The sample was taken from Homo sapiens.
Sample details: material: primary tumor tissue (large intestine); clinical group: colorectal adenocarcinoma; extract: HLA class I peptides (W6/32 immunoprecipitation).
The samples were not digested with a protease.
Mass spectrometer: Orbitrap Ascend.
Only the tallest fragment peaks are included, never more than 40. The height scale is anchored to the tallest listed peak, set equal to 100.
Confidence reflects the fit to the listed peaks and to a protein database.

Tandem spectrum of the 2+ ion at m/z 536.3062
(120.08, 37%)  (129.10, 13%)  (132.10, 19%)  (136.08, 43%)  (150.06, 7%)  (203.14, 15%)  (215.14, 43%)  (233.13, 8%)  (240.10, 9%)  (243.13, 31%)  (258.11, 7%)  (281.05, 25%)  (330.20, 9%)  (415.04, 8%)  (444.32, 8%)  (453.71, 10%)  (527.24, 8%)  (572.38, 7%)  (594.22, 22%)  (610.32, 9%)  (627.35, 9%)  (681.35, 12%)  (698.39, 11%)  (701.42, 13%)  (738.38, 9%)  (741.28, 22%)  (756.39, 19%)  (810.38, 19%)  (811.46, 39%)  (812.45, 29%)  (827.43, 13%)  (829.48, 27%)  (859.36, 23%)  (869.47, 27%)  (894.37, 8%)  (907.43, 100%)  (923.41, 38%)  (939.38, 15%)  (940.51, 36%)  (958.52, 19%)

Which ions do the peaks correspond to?
132.10 is y1, 203.14 is y2, 215.14 is a2, 240.10 is int EQ-H2O, 243.13 is b2, 258.11 is int EQ, 444.32 is y4, 572.38 is y5, 701.42 is y6, 738.38 is b6-H2O, 756.39 is b6, 811.46 is y7-H2O, 812.45 is y7-NH3, 829.48 is y7, 869.47 is b7, 940.51 is b8, 958.52 is y8

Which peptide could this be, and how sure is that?
* IEQEQKLAL | 99%

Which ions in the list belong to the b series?
b2, b6, b7 and b8.

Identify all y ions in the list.
y1, y2, y4, y5, y6, y7 and y8.

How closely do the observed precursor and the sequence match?
From the calculated m/z, 536.3059, an error of +0.6 ppm follows.